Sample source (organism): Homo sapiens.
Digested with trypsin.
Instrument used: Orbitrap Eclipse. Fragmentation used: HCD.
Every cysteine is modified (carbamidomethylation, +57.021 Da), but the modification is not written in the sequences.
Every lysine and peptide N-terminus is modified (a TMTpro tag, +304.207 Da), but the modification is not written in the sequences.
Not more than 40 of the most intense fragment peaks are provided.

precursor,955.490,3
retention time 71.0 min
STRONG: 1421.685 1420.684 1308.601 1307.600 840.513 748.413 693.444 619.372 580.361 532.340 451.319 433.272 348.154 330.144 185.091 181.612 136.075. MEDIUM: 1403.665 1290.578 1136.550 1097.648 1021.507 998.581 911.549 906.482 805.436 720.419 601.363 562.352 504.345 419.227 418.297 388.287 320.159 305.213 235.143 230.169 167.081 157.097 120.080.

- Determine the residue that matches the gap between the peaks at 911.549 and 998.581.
  Gap of 87.032 observed, consistent with residue mass 87.032 for serine (S).

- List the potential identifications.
  - QVSEGTDNGDLPSYVSAFIEK | strong, 90%

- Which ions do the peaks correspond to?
  Imm-F 120.080 | Imm-Y 136.075 | internal-PS-CO 157.097 | internal-PS-H2O 167.081 | internal-PS 185.091 | whole tag 305.213 | internal-PSY-H2O 330.144 | internal-PSY 348.154 | internal-SAFI 419.227 | b1 433.272 | y1 451.319 | a2 504.345 | b2 532.340 | y2-H2O 562.352 | y2 580.361 | b3-H2O 601.363 | b3 619.372 | y3 693.444 | a4 720.419 | b4 748.413 | b5 805.436 | y4 840.513 | b6 906.482 | y5 911.549 | y6 998.581 | b7 1021.507 | y7 1097.648 | b10-NH3 1290.578 | b10 1307.600 | b10 iso1 1308.601 | b11-NH3 1403.665 | b11 1420.684 | b11 iso1 1421.685

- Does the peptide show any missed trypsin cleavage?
  No site was missed.